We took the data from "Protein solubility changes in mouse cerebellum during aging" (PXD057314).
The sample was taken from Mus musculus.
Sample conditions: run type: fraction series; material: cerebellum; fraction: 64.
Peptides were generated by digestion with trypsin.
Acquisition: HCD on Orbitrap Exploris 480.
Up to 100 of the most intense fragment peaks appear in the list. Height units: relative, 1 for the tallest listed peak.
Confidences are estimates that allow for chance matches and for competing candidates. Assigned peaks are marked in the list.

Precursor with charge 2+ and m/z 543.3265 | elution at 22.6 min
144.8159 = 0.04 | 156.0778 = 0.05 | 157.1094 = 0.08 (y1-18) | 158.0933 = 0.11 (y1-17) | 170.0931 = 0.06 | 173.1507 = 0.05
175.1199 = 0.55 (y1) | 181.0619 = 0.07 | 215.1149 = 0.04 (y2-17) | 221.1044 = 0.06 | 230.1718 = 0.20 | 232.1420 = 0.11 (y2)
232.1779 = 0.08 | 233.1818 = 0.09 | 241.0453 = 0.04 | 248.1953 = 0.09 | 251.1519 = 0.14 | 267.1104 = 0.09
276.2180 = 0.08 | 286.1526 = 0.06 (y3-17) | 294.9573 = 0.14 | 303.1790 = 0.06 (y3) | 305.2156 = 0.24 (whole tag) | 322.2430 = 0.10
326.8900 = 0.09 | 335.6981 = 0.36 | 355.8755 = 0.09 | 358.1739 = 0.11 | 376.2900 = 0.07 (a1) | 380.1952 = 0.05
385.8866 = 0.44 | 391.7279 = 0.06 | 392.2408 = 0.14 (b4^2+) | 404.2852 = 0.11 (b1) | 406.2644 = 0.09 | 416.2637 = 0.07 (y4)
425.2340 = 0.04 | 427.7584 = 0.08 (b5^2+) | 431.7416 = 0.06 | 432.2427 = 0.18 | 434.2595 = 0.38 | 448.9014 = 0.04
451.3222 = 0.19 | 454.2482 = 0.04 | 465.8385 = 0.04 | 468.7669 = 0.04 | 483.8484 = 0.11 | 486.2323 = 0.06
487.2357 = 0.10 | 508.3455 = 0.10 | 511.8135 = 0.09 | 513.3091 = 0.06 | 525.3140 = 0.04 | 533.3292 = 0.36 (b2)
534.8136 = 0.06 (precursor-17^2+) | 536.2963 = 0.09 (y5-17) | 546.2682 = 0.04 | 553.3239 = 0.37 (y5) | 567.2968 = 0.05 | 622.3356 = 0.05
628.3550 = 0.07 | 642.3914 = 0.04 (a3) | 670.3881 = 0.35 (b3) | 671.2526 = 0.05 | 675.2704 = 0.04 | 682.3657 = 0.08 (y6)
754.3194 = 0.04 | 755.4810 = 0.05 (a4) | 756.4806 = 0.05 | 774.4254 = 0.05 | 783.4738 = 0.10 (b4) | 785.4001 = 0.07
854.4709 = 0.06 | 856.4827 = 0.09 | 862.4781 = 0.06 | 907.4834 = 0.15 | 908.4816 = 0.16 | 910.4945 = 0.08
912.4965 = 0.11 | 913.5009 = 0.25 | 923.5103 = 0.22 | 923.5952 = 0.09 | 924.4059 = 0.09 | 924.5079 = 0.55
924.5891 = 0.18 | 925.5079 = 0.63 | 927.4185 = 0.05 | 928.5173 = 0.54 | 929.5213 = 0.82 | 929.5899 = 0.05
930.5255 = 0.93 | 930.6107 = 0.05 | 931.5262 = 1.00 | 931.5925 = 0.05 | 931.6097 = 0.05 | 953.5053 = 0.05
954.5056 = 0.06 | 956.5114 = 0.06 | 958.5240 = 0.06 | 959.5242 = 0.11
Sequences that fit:
1) [TMTpro]-VEHLAGR (confidence 0.99)
Elemental formula: C41[13C]7H81N13[15N]2O13; Matched intensity: 22%; Backbone bonds with an ion: 6 of 6; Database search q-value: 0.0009; Organism: Mus musculus; Measured neutral mass: 1084.638 Da